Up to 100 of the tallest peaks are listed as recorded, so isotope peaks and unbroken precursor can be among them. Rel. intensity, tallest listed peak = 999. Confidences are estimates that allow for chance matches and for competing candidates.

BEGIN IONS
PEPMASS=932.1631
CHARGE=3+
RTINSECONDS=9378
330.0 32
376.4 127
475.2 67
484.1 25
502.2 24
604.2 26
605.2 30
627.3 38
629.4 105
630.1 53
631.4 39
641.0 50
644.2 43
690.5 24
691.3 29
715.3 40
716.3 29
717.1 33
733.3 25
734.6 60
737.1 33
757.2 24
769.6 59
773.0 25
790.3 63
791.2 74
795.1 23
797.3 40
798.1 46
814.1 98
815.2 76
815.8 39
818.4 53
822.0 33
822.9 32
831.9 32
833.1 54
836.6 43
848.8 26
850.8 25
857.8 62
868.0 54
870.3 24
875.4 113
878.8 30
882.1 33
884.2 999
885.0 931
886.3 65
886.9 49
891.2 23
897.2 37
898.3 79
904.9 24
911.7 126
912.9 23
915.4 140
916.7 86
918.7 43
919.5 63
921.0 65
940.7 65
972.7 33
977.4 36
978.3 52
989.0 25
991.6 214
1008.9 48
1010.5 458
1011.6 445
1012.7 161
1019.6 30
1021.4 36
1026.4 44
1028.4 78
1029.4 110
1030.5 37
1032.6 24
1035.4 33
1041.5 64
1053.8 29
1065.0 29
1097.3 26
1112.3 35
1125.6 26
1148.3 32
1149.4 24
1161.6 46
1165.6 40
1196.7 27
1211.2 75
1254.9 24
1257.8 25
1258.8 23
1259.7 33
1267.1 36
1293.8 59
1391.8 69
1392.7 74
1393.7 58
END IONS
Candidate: (ac)-SEAATAAAVTIPPPAFPLQEGEEVK(tmt) [0.99]
PTMs: acetylation on the N-terminus and a TMT 6/10/11-plex tag on K25
Calculated mass: 2793.4639 Da
Explained intensity: 31%
Protein: Uncharacterized protein (PAPYR_617, A0ABQ8UVM0)
Precursor neutral mass: 2793.467 Da
Residues the ladder does not order: S1-A3, A4-T5, V9-T10, P13-F16, P17-Q19, V24-K25
Labelled peaks: 330.0: b3 | 475.2: y2 | 484.1: b5-H2O | 502.2: b5 | 629.4: y9++ | 644.2: b7 | 715.3: b8 | 733.3: y4 | 790.3: y5 | 875.4: y14-NH3++ or y14-H2O++ | 884.2: y14++ | 915.4: b10 | 919.5: y6 | 1010.5: b11-H2O | 1028.4: b11 | 1029.4: y7-H2O | 1125.6: b12

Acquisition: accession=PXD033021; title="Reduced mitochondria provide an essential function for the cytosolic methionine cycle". Species sampled: Paratrimastix pyriformis. Experimental condition: material: cells; tmt channels: differential centrifugation subcellular fractions (LOPIT). The proteins underwent trypsin digestion. How were the spectra acquired? On Orbitrap Fusion, using CID. Fragment m/z values are accurate only to about 0.5.